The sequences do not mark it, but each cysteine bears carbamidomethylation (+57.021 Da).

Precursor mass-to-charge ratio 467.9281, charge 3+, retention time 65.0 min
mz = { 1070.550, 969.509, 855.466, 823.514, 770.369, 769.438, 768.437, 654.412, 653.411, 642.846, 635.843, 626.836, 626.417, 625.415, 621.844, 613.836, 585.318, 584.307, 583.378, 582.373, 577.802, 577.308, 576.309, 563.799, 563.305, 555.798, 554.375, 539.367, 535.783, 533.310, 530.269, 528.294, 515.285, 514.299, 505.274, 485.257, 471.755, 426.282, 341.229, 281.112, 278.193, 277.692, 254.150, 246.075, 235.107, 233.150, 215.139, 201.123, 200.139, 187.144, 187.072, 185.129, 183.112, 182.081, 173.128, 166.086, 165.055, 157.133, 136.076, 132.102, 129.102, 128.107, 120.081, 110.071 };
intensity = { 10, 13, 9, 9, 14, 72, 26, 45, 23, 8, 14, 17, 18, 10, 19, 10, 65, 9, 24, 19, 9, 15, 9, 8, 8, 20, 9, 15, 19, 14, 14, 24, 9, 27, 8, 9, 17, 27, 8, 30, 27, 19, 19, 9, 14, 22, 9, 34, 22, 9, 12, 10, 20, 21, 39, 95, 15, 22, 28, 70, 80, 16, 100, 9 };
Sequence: VTAKDAERAINTL - confident, 99%
Modified residues: none
Calculated mass: 1400.7623 Da
Mass error: +0.1 ppm
Matched intensity: 26%
Backbone bonds with an ion: 6 of 12
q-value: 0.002
Organism: Homo sapiens
Matched peaks: y1 = 132.102 | b11²⁺ = 585.318 | a2 = 173.128 | b2 = 201.123 | b10²⁺ = 528.294 | y2 = 233.150 | b2-H2O = 183.112 | b3-H2O = 254.150 | b12-H2O²⁺ = 626.836 | b9²⁺ = 471.755 | b12²⁺ = 635.843 | b11-H2O²⁺ = 576.309 | b5 = 515.285 | y2-H2O = 215.139 | y12-H2O²⁺ = 642.846
Probably co-isolated: ALRQIADF (2+, m/z 467.26): y1 = 166.086 | b2 = 185.129 | y2 = 281.112 | b3 = 341.229 | b5 = 582.373 | b6 = 653.411 | b7 = 768.437

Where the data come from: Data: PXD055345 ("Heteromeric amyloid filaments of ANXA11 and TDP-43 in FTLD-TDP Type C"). Material from Homo sapiens was analysed. The proteins had been digested by chymotrypsin. Recorded with HCD fragmentation (instrument: Q Exactive Plus).